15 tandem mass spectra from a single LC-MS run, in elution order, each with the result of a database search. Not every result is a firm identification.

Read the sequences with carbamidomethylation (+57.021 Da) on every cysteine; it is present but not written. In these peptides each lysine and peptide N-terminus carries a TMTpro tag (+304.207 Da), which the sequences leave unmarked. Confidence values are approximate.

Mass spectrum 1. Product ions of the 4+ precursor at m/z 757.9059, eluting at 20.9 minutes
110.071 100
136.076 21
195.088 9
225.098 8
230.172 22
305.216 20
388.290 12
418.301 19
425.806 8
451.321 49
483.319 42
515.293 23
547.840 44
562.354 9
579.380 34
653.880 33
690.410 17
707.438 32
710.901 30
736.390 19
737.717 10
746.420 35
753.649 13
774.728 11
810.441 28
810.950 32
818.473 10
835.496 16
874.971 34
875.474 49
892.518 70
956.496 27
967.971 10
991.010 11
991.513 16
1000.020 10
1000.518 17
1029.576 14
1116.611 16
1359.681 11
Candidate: IKDEPDNAQEYSHGQQQK picked at isotope +1, 99%
Monoisotopic mass: 3026.5879 Da
Annotated peaks:
110.071,imm. H
136.076,imm. Y
195.088,internal-HG
225.098,internal-SH
305.216,tag ion
418.301,b1
425.806,b2++
451.321,y1
483.319,b3++
515.293,y6++
547.840,b4++
562.354,y2-NH3
579.380,y2
653.880,b6++
690.410,y3-NH3
707.438,y3
710.901,b7++
746.420,b8++
818.473,y4-NH3
835.496,y4
874.971,b10++
875.474,b10++ isotope
892.518,y5
956.496,b11++
991.010,b12-H2O++
991.513,b12-NH3++
1000.020,b12++
1000.518,b12++ isotope
1029.576,y6
1116.611,y7

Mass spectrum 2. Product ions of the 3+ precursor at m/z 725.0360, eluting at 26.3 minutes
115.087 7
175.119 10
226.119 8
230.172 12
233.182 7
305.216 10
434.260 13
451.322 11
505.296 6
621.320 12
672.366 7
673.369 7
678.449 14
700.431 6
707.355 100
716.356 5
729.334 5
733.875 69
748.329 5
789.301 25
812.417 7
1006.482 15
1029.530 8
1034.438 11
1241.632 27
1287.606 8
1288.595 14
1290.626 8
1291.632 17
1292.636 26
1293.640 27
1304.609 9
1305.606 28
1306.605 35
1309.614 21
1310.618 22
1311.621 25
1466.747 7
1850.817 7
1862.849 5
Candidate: EASDPQPEEADGGLK and a sodium ion in place of a proton (+21.982 Da), position not fixed by the fragments, 90%
Annotated peaks:
226.119,internal-PQ
305.216,tag ion
434.260,b1
451.322,y1
505.296,b2
621.320,y9++
678.449,y4
707.355,b4
733.875,y11++
1029.530,b7
1241.632,y9
1287.606,b9
1466.747,y11

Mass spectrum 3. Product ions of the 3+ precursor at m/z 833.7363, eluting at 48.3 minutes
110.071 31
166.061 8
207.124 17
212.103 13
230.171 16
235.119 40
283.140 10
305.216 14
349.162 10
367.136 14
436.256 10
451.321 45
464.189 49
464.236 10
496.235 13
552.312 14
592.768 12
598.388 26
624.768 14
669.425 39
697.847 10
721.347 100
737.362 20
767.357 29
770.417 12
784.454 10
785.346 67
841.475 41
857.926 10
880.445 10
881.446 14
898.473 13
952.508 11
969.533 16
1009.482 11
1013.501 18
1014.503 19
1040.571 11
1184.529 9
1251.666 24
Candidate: M(+15.99)W(+31.99)DPHNDPNAQGDAFK, 90%
Monoisotopic mass: 2498.1782 Da
Annotated peaks:
110.071,imm. H
207.124,internal-PH-CO
212.103,internal-PN
235.119,internal-PH
283.140,internal-PNA
305.216,tag ion
349.162,internal-PHN
367.136,internal-HND
451.321,y1
464.189,internal-DPHN
598.388,y2
624.768,b7++
669.425,y3
721.347,b3-CH4SO
784.454,y4
785.346,b3
841.475,y5
857.926,y13++
952.508,y6-NH3
969.533,y6
1040.571,y7
1184.529,b7-CH4SO
1251.666,y9

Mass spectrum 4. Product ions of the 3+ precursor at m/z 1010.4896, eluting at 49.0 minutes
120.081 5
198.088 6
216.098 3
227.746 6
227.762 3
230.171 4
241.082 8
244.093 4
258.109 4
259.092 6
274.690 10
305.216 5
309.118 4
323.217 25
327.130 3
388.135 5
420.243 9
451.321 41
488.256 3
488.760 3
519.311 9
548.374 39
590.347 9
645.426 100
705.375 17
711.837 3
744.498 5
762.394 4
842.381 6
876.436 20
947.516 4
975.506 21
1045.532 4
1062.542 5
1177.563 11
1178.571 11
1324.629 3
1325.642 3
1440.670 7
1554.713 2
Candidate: DVADGNVSDFDNEEEEQSVPPK picked at isotope +1, 80%; alternatively DVADGNVSDFDN(+0.98)EEEEQSVPPK, 20%
Annotated peaks (best match):
120.081,imm. F
198.088,internal-QS-H2O
216.098,internal-QS
241.082,internal-EE-H2O
244.093,internal-NE
258.109,internal-EQ
259.092,internal-EE
274.690,y2++
305.216,tag ion
323.217,y3++
388.135,internal-EEE
420.243,b1
451.321,y1
519.311,b2
548.374,y2
590.347,b3
645.426,y3
705.375,b4
744.498,y4
762.394,b5
876.436,b6
947.516,a7
975.506,b7
1062.542,b8
1177.563,b9
1178.571,b9 isotope
1324.629,b10
1325.642,b10 isotope

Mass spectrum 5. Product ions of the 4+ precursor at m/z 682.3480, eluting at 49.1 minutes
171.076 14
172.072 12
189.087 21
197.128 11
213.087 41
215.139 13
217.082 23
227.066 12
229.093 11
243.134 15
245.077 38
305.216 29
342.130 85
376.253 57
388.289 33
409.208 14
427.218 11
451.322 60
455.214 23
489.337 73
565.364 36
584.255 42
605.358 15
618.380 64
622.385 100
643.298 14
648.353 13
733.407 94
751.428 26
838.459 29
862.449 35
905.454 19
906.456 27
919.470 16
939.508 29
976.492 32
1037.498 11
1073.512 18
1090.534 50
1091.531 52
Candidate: AIEDEGGNPDEIEITSEGNK picked at isotope +1, 98%
Monoisotopic mass: 2724.3587 Da
Annotated peaks:
171.076,internal-TS-H2O
172.072,internal-GN
189.087,internal-TS
197.128,internal-IT-H2O
213.087,internal-PD
215.139,internal-IT
217.082,internal-SE
227.066,internal-ED-H2O
229.093,internal-GGN
243.134,internal-IE
245.077,internal-ED
305.216,tag ion
342.130,internal-PDE
376.253,b1
451.322,y1
455.214,internal-PDEI
489.337,b2
565.364,y2
584.255,internal-PDEIE
605.358,y3-NH3
618.380,b3
622.385,y3
733.407,b4
751.428,y4
838.459,y5
862.449,b5
919.470,b6
939.508,y6
976.492,b7
1073.512,b8-NH3
1090.534,b8
1091.531,b8 isotope

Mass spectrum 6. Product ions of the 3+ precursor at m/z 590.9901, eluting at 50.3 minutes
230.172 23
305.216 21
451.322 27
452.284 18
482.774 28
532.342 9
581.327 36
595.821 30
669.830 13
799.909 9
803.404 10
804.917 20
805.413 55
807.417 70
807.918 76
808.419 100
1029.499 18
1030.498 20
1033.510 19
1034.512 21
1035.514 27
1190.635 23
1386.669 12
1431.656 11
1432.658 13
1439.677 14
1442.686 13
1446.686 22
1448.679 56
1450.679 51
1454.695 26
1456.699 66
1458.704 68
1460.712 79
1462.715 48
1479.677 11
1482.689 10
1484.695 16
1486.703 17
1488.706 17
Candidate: no confident match

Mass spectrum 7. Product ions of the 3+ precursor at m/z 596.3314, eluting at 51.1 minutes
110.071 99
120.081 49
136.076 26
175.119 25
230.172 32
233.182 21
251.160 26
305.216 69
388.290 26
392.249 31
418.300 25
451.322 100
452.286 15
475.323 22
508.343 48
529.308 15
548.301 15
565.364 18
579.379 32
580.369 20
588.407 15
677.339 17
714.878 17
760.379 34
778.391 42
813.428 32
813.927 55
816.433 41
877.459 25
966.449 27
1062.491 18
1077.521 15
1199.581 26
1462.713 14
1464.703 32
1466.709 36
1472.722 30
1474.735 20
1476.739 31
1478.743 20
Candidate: LGLPGDEVDNK plus a sodium ion in place of a proton (+21.982 Da), site not determined, 90%
Annotated peaks:
305.216,tag ion
418.300,b1
451.322,y1
475.323,b2
565.364,y2
588.407,b3
1199.581,y8

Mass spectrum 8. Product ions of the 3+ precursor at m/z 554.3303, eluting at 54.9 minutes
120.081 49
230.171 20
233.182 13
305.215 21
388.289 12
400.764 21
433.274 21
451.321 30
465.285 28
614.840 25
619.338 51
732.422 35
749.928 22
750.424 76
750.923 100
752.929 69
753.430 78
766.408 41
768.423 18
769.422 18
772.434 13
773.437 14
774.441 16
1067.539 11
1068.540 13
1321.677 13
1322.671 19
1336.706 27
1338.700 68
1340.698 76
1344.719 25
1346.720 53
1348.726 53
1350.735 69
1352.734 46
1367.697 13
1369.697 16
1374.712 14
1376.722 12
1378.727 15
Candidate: unassigned

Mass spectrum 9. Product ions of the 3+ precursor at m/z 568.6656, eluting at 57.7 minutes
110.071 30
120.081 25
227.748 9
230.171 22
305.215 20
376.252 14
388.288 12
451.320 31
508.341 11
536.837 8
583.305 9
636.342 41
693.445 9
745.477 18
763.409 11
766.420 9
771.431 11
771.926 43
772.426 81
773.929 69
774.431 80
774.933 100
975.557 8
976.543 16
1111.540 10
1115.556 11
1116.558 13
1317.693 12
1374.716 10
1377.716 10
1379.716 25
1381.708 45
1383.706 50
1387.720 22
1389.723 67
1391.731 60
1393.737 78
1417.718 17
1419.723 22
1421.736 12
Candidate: no reliable match

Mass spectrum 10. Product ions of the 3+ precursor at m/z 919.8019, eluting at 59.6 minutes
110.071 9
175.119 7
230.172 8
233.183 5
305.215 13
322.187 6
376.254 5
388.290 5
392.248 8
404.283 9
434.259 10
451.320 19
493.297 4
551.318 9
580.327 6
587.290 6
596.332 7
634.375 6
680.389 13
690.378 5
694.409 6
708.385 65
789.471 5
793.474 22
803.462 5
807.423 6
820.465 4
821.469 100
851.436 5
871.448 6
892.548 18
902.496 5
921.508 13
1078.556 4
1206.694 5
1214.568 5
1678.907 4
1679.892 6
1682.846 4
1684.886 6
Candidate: VM(+15.99)PSDLNLMADNSQPENEK picked at isotope +1, 40%; alternatively GPHHLDNSSPGPGSEARGINGGPSR, 5%; alternatively another sequence or form, 55%
Annotated peaks (best match):
305.215,tag ion
404.283,b1
451.320,y1
551.318,b2
694.409,y3
902.496,y5-H2O

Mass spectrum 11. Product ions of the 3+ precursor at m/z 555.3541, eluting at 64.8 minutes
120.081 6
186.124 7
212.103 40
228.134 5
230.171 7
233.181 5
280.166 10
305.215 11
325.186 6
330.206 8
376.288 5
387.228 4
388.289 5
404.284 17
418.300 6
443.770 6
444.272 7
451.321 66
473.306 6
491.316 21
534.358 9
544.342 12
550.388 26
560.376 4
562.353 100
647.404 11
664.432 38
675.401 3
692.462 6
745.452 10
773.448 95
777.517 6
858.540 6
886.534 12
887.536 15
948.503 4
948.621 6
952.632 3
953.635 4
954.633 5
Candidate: VSAPNLLNVK picked at isotope +1, 99%
Monoisotopic mass: 1662.0325 Da
Annotated peaks:
212.103,internal-PN
228.134,internal-NL
305.215,tag ion
325.186,internal-PNL
376.288,a1
404.284,b1
451.321,y1
473.306,b2-H2O
491.316,b2
534.358,a3
544.342,b3-H2O
550.388,y2
562.353,b3
647.404,y3-NH3
664.432,y3
745.452,a5
773.448,b5
777.517,y4
858.540,a6
886.534,b6
887.536,b6 isotope

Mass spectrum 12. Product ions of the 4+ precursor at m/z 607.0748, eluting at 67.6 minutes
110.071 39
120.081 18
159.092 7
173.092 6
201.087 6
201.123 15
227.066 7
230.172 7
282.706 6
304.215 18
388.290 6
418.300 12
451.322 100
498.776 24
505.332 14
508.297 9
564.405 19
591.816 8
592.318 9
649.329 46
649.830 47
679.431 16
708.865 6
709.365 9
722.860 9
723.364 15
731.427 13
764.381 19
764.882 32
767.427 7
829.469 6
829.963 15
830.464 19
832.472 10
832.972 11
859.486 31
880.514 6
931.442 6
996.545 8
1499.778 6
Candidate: ISPEQHWDFTAEDLK picked at isotope +1, 99%
Monoisotopic mass: 2423.2618 Da
Annotated peaks:
110.071,imm. H
120.081,imm. F
159.092,imm. W
173.092,internal-TA
201.087,internal-AE
282.706,y2++
418.300,b1
451.322,y1
498.776,b6++
505.332,b2
564.405,y2
591.816,b7++
592.318,b7++ isotope
649.329,b8++
649.830,b8++ isotope
679.431,y3
722.860,b9++
723.364,b9++ isotope
731.427,b4
764.381,b10-H2O++
764.882,b10-H2O++ isotope
859.486,b5
996.545,b6

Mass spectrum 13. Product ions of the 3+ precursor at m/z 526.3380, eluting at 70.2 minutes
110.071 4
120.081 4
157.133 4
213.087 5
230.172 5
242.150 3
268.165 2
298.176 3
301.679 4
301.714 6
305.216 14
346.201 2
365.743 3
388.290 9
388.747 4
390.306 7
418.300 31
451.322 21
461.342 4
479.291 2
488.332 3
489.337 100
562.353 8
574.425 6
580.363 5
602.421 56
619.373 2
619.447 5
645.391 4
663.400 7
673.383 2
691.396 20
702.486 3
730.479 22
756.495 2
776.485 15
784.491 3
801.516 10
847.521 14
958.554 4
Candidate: LALQALT(-18.01)EK, 90%
Monoisotopic mass: 1575.9845 Da
Annotated peaks:
213.087,internal-T(-18.01)E
242.150,internal-LQ
268.165,internal-ALT(-18.01)
305.216,tag ion
388.747,y4++
390.306,a1
418.300,b1
451.322,y1
461.342,a2
479.291,y6-H2O++
489.337,b2
562.353,y2-H2O
574.425,a3
580.363,y2
602.421,b3
645.391,y3-H2O
663.400,y3
702.486,a4
730.479,b4
776.485,y4
784.491,b5-NH3
801.516,b5
847.521,y5
958.554,y6-NH3

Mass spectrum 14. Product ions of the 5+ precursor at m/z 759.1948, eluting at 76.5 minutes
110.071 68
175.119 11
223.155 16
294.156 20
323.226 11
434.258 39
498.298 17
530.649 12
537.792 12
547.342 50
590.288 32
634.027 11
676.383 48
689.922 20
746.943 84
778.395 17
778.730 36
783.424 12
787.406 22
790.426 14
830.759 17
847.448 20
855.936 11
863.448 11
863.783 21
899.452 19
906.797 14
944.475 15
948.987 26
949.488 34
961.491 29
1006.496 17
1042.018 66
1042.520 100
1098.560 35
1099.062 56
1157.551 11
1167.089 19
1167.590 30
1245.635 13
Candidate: ELENGNLEVGVHIADVSHFIRPGNALDQESAR picked at isotope +1, 99%
Monoisotopic mass: 3789.9359 Da
Annotated peaks:
110.071,imm. H
175.119,y1
294.156,internal-GVH
434.258,b1
547.342,b2
590.288,y5
676.383,b3
778.395,y21+++
778.730,y21+++ isotope
787.406,y14++
790.426,b4
847.448,b5
855.936,y15++
863.448,y24+++
863.783,y24+++ isotope
899.452,y16++
948.987,y17++
949.488,y17++ isotope
961.491,b6
1006.496,y18++
1042.018,y19++
1042.520,y19++ isotope
1098.560,y20++
1099.062,y20++ isotope
1157.551,y11
1167.089,y21++
1167.590,y21++ isotope

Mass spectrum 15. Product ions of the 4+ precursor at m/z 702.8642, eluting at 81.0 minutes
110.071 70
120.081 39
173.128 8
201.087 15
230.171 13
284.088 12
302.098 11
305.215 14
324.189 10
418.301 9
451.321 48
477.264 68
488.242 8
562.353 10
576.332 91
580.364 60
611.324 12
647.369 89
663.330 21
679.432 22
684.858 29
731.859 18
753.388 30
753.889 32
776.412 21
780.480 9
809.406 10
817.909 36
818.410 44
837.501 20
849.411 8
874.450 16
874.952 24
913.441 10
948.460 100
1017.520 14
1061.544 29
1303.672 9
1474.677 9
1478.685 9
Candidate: unknown

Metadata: This sample is of Homo sapiens origin. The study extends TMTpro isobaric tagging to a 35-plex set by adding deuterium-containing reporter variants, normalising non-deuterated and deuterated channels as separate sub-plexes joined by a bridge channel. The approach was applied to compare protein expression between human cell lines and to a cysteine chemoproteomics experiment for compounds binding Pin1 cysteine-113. The sample: material: cells. The proteins underwent trypsin digestion. These are HCD spectra.